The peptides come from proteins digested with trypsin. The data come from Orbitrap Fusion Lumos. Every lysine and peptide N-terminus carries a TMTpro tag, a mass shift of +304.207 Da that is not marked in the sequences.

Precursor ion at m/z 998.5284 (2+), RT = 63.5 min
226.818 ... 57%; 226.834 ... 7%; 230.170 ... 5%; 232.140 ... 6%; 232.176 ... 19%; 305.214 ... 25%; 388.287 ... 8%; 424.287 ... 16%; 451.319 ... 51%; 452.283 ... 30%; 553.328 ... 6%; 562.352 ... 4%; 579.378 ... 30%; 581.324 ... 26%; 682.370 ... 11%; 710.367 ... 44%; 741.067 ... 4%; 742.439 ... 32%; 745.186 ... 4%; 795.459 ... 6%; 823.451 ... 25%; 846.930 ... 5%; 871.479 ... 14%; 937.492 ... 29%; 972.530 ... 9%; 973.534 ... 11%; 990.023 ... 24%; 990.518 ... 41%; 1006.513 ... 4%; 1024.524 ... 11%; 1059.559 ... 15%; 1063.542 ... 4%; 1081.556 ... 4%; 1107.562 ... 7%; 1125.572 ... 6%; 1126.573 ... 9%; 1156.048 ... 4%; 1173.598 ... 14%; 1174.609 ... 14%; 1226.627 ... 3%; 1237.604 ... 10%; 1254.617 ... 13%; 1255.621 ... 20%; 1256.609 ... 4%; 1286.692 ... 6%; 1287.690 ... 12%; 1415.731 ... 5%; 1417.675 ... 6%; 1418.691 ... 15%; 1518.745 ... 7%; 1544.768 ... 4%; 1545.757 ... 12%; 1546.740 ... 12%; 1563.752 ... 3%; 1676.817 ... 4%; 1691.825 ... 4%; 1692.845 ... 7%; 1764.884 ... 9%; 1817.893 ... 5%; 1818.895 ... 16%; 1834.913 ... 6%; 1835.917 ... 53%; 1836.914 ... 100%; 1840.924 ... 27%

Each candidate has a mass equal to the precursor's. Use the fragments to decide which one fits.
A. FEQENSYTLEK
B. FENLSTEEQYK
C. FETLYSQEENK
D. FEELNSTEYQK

Option D. Matched ions (b and y): 7 for A, 10 for B, 10 for C and 19 for D.

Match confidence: very strong, 99%
Identified fragments: 305.214 is tag ion | 424.287 is a_1 | 451.319 is y_1 | 452.283 is b_1 | 553.328 is a_2 | 562.352 is y_2-NH3 | 579.378 is y_2 | 581.324 is b_2 | 682.370 is a_3 | 710.367 is b_3 | 742.439 is y_3 | 795.459 is a_4 | 823.451 is b_4 | 871.479 is y_4 | 937.492 is b_5 | 972.530 is y_5 | 973.534 is y_5+i | 990.023 is parent-NH3(2+) | 990.518 is parent-NH3(2+)+i | 1006.513 is b_6-H2O | 1024.524 is b_6 | 1059.559 is y_6 | 1107.562 is b_7-H2O | 1125.572 is b_7 | 1173.598 is y_7 | 1174.609 is y_7+i | 1226.627 is a_8 | 1254.617 is b_8 | 1286.692 is y_8 | 1415.731 is y_9 | 1417.675 is b_9 | 1544.768 is y_10